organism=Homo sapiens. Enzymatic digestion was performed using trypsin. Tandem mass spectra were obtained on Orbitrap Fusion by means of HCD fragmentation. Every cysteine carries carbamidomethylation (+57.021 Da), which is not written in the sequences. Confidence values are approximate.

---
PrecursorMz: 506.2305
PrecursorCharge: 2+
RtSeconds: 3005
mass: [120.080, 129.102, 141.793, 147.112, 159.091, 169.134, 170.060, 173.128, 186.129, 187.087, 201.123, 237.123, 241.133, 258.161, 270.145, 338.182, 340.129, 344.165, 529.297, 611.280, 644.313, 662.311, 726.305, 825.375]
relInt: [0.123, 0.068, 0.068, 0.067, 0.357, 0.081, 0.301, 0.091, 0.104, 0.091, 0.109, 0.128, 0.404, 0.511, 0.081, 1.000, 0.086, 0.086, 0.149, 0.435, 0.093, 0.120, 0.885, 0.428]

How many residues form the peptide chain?
8 residues long.

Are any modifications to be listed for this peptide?
None.

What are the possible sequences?
WVDGTDYR (0.99)

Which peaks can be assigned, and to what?
338.182 y(2) | 611.280 y(5) | 726.305 y(6) | 825.375 y(7) | 258.161 a(2) | 159.091 Imm-W

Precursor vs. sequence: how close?
+0.7 ppm, based on a calculated m/z of 506.2302.

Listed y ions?
y2, y5, y6 and y7.

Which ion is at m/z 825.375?
m/z 825.375 is assigned as y(7), that is, the last 7 residues (VDGTDYR), charge 1+.

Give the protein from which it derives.
Asialoglycoprotein receptor 2 (ASGR2, P07307), residues 246 to 253.